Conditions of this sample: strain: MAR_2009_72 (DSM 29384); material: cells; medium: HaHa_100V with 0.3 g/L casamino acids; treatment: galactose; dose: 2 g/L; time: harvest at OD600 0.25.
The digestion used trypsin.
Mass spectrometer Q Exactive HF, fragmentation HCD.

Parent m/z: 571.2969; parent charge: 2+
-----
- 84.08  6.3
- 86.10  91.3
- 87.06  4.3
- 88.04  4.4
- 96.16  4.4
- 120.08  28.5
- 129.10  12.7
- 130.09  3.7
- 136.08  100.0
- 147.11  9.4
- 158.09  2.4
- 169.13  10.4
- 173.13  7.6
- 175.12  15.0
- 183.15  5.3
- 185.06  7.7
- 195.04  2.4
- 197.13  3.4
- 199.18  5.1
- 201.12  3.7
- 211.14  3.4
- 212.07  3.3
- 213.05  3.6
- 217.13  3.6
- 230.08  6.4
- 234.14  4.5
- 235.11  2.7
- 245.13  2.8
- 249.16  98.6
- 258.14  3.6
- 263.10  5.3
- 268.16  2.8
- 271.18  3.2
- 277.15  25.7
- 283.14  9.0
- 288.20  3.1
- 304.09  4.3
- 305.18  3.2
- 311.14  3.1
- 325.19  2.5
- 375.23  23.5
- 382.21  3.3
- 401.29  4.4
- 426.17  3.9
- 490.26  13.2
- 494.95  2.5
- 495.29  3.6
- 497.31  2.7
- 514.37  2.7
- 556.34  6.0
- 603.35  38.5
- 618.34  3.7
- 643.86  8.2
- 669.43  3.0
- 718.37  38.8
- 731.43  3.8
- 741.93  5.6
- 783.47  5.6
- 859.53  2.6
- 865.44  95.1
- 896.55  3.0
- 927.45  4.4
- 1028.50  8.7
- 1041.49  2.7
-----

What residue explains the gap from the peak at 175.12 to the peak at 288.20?
Between the peaks lies a gap of 113.08, matching leucine or isoleucine (L/I), for which the residue mass is 113.08.

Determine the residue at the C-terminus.
R (arginine).

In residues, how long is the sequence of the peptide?
9 amino acid residues.

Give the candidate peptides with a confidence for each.
1. LYFDIDSIR - 0.99

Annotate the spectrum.
175.12 is y1 | 288.20 is y2 | 375.23 is y3 | 490.26 is y4 | 603.35 is y5 | 718.37 is y6 | 865.44 is y7 | 1028.50 is y8 | 277.15 is b2 | 158.09 is y1-NH3 | 271.18 is y2-NH3 | 249.16 is a2 | 173.13 is int SI-CO | 201.12 is int SI | 235.11 is int FD-CO | 263.10 is int FD | 283.14 is int YF-CO | 311.14 is int YF | 426.17 is int YFD | 86.10 is L/I immonium | 88.04 is D immonium | 120.08 is F immonium | 136.08 is Y immonium
Looks chimeric with: DNPVANIEKLEALASK [z=3] - 147.11 is y1 | 230.08 is b2 | 234.14 is y2 | 305.18 is y3 | 618.34 is y6 | 731.43 is y7 | 859.53 is y8